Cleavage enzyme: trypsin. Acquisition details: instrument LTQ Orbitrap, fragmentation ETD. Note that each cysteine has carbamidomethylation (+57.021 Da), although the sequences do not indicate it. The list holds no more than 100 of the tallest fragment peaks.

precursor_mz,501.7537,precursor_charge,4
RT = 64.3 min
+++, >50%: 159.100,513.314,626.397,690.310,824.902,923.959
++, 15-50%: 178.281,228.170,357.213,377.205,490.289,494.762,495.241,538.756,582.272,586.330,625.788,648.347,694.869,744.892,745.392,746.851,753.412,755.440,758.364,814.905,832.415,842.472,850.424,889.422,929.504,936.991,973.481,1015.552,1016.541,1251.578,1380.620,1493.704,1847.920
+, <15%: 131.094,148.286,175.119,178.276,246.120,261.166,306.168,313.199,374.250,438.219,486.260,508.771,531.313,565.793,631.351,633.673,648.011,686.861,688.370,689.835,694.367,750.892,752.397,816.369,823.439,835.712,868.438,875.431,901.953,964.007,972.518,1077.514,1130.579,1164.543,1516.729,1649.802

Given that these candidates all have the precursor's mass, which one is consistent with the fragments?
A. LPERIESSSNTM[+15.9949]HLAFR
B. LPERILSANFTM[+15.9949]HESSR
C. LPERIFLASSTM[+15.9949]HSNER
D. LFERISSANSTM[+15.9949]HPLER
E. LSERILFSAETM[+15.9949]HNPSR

LPERIESSSNTM[+15.9949]HLAFR, candidate A.

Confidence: 99%
Marked peaks: [(923.959, "c16++"), (159.100, "z1"), (626.397, "c5"), (690.310, "z12++"), (513.314, "c4"), (824.902, "z14++"), (746.851, "z13++"), (625.788, "z11++"), (755.440, "c6"), (357.213, "c3"), (758.364, "c13++"), (582.272, "z10++"), (842.472, "c7"), (538.756, "z9++"), (1016.541, "c9"), (490.289, "z4"), (929.504, "c8"), (814.905, "c14++"), (495.241, "z8++"), (889.422, "z15++"), (1493.704, "z13+H"), (377.205, "z3"), (850.424, "c15++"), (1380.620, "z12+H"), (228.170, "c2"), (1251.578, "z11+H"), (565.793, "c10++"), (1649.802, "z14+H"), (508.771, "c9++"), (438.219, "z7++"), (1130.579, "c10"), (689.835, "c12++"), (175.119, "y1"), (875.431, "z7"), (306.168, "z2"), (1164.543, "z10+H"), (1077.514, "z9+H")]